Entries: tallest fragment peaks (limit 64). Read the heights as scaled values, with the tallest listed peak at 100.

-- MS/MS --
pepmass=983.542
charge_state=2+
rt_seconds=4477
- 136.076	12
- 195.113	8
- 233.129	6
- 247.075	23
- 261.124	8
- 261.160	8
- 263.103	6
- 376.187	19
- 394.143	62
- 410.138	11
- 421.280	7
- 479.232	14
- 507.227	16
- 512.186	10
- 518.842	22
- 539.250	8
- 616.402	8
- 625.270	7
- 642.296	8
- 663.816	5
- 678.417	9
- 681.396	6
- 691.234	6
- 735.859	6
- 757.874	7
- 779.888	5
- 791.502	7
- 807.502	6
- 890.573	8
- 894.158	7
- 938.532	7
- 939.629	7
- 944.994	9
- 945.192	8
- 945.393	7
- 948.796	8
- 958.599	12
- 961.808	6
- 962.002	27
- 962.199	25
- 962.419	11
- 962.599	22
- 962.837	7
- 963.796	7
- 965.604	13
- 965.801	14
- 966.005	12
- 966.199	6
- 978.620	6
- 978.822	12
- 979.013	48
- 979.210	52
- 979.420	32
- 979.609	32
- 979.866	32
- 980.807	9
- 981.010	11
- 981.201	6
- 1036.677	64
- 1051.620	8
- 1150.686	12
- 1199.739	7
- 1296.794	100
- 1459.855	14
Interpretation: MDFLYPYPPLISGILVK [almost certain, 99%]
PTMs: none; Chemical formula: C97H148N18O23S; Share of listed intensity explained: 39%; Bonds covered: 8 of 16; From protein: Sugar fermentation stimulation protein homolog (sfsA, P73664); Position in protein: 1-17
Matched peaks: imm(Y) 136.076, b2 247.075, int DFL 376.187, b3 394.143, int PPLI 421.280, a4 479.232, b4 507.227, y10++ 518.842, int DFLY 539.250, y6 616.402, int PYPPLI 681.396, y9 939.629, y10 1036.677, y11 1199.739, y12 1296.794, y13 1459.855

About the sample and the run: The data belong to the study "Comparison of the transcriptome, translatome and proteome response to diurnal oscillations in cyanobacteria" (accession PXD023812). Sample origin: Synechocystis sp. PCC 6803 substr. GT-I. Conditions of this sample: strain: PCC 6803 substrain GT-I; material: cells; medium: BG-11; setting: turbidostat photobioreactor, artificial day-night light regime, 7% CO2. Proteins were digested with trypsin. The instrument in this experiment was Q Exactive HF; ions were fragmented by HCD.